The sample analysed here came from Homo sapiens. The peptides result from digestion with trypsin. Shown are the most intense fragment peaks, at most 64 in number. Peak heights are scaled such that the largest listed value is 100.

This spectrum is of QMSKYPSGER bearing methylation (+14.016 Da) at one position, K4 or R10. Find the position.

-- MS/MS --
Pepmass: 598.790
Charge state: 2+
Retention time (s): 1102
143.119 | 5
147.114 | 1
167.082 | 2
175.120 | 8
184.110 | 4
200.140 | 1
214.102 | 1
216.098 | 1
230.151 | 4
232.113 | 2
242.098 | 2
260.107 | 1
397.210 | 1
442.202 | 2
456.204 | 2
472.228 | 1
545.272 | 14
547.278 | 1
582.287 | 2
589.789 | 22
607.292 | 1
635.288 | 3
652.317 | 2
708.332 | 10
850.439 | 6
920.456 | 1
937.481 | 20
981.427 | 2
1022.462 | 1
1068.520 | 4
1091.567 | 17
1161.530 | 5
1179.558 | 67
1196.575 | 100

Modified at K4: QMSK[Methyl]YPSGER. Supporting ion data: y1 at 175.120, y5 at 545.272 and y6 at 708.332. Fit: K4, not R10.

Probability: 90%
Labelled peaks: 175.120 = y1; 232.113 = a2; 242.098 = b2-H2O; 260.107 = b2; 472.228 = b4-NH3; 545.272 = y5; 589.789 = p-H2O++; 635.288 = b5-NH3; 652.317 = b5; 708.332 = y6; 850.439 = y7; 920.456 = y8-NH3; 937.481 = y8; 1022.462 = b9; 1068.520 = y9; 1196.575 = p